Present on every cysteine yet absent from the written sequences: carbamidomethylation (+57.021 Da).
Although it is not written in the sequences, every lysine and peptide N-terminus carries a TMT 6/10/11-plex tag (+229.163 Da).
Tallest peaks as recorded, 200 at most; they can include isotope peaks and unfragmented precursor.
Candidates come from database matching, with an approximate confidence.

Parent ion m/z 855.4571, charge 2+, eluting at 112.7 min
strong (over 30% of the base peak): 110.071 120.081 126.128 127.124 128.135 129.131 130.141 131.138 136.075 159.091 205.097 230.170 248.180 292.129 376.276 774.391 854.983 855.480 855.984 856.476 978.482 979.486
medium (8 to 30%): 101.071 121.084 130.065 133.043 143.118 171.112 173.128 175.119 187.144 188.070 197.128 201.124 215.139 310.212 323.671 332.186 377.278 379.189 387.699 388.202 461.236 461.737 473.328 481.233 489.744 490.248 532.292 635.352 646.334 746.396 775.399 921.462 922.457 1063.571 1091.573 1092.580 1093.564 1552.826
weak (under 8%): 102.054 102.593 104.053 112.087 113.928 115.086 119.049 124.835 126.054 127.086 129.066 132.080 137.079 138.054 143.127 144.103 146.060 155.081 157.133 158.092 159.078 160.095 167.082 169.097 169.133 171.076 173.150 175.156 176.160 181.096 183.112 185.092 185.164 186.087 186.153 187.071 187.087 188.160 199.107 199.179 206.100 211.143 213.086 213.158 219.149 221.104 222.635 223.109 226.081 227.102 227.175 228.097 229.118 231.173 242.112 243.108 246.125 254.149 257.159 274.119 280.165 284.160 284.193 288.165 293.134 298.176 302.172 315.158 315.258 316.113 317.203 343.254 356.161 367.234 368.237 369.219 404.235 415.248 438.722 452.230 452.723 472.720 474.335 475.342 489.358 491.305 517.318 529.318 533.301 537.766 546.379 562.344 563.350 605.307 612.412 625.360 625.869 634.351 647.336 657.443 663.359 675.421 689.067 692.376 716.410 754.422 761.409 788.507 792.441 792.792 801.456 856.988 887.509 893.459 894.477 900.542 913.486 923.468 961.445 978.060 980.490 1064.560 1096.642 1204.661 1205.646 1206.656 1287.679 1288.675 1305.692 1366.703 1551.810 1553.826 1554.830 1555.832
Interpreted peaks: y1 205.097 | y2 292.129 | y9 1064.560 | b1 317.203 | b2 404.235 | b3 532.292 | b4 646.334 | b5 774.391 | b6 921.462 | b7 978.482 | b8 1091.573 | b9 1204.661 | b10 1305.692 | y1-18 187.087 | y2-18 274.119 | b7-17 961.445 | b10-18 1287.679 | a5 746.396 | a8 1063.571 | int(TLS-18) 284.160 | int(TLS) 302.172 | immonium Q 101.071 | immonium F 120.081 | immonium W 159.091 | intact tag 230.170 | reporter 126.128 | reporter 127.124 | reporter 128.135 | reporter 129.131 | reporter 130.141 | reporter 131.138 | immonium F iso1 121.084 | immonium W iso1 160.095 | y1 iso1 206.100 | intact tag iso1 231.173 | y2 iso1 293.134 | b4 iso1 647.336 | b5 iso1 775.399 | b6 iso1 922.457 | b6 iso2 923.468 | b7 iso1 979.486 | b7 iso2 980.490 | b8 iso1 1092.580 | b10-18 iso1 1288.675
Rank 1: SSQNQFGILTLSW
Chance of being right: 0.99
Modifications: only the fixed ones | Formula: C75[13C]4H121N18[15N]O23 | Theoretical neutral mass: 1708.8987 Da | Mass error: +0.5 ppm | Explained intensity: 48% | Bonds covered: 12 of 12 | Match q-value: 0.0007 | From protein: Complement C3 (C3, Q2UVX4) | Protein positions: 180-192 | Organism: Bos taurus | Neutral mass: 1708.900 Da | Termini: one end was not made by the enzyme | Order taken from the database: none

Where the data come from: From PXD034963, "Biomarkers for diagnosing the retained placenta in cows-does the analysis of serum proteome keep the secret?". Taxonomy: Bos taurus. Sample details: material: serum; time: 12-24 h after calving; mixed groups: retained placenta and physiologic puerperium samples plus pooled internal standard. Enzymatic digestion was performed using trypsin. Measured on Q Exactive.